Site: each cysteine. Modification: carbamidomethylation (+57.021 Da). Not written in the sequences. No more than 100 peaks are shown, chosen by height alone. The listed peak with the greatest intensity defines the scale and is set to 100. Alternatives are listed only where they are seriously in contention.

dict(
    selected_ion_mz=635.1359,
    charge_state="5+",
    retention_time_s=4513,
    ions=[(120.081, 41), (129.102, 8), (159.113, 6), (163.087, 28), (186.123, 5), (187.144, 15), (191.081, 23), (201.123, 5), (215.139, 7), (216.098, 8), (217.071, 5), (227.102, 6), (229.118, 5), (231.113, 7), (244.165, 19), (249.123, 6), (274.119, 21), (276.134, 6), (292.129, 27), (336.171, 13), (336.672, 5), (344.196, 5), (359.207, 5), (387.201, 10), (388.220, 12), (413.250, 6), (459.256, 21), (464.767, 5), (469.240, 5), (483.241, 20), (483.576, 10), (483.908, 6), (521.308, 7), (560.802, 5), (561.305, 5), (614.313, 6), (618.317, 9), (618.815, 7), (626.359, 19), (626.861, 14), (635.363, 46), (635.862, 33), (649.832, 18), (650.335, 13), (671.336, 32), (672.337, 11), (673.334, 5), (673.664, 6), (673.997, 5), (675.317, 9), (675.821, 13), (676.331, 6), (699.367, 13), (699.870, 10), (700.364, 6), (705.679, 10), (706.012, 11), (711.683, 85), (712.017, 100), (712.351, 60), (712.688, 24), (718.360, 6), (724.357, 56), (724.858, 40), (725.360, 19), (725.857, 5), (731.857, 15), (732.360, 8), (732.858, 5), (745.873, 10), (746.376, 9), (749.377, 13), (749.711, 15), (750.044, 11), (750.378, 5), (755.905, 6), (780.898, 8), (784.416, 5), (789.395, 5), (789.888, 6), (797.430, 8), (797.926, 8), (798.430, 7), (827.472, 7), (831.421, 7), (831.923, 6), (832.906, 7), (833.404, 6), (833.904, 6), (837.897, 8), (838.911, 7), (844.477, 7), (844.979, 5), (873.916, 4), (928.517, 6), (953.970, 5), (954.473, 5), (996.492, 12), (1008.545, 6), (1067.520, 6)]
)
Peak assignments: 483.24 y11 3+, 483.58 y11 3+ isotope, 483.91 y11 3+ 2nd isotope, 560.80 y8 2+, 561.31 y8 2+ isotope, 614.31 b12 2+, 618.32 y9 2+, 618.82 y9 2+ isotope, 649.83 b13 2+, 650.34 b13 2+ isotope, 699.37 b14 2+, 699.87 b14 2+ isotope, 724.36 y11 2+, 724.86 y11 2+ isotope, 725.36 y11 2+ 2nd isotope, 725.86 y11 2+ 3rd isotope, 755.91 b15 2+, 780.90 y12 2+, 789.40 y6-NH3, 797.43 b16-H2O 2+, 797.93 b16-H2O 2+ isotope, 798.43 b16-H2O 2+ 2nd isotope, 831.42 y13 2+, 831.92 y13 2+ isotope
Putative peptide: GNNVISHAPHTVAVLTLPDDKWNRPYTR
Confidence in the match: highly likely
Next best: none
Calculated mass: 3170.6374 Da | Bond coverage: 8 of 27 | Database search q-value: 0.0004 | Protein: Glycine cleavage system P protein (A0A0F7SPZ1) | Protein positions: 970-997 | Measured neutral mass: 3170.643 Da | Residues whose order the peaks leave open: G1-V12, P18-D19, K21-R28

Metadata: Sample: Phaffia rhodozyma. Experimental condition: strain: CBS 6938; genotype: wild type; material: cells; time: 12 h culture; extract: K-ε-GG ubiquitin remnant peptide enrichment. Protease used: trypsin. Instrument = Q Exactive HF-X; fragmentation = HCD.